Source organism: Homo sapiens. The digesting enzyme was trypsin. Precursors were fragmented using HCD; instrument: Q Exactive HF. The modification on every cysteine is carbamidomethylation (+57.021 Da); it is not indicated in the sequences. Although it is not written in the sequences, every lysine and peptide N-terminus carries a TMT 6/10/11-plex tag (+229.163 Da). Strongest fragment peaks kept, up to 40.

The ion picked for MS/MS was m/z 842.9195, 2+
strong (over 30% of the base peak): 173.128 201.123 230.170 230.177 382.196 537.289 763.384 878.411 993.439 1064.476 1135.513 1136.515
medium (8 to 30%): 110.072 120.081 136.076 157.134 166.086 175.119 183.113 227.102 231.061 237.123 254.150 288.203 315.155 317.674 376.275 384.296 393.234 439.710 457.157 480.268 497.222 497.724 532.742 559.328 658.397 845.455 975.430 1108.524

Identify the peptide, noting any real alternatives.
1) YSGPEDDAAISLAF - 99%

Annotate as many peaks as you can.
immonium F = 120.08 | immonium Y = 136.08 | y1 = 166.09 | IS-CO internal = 173.13 | IS-H2O internal = 183.11 | IS internal = 201.12 | PE internal = 227.10 | tag ion = 230.17 | DD internal = 231.06 | y2 = 237.12 | b1 = 393.23 | PEDD internal = 457.16 | b2 = 480.27 | b3 = 537.29 | b5 = 763.38 | b6 = 878.41 | b7-H2O = 975.43 | b7 = 993.44 | b8 = 1064.48 | b9 = 1135.51 | b9 isotope = 1136.52

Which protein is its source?
DNA topoisomerase 2-alpha (TOP2A, P11388), residues 640 to 653.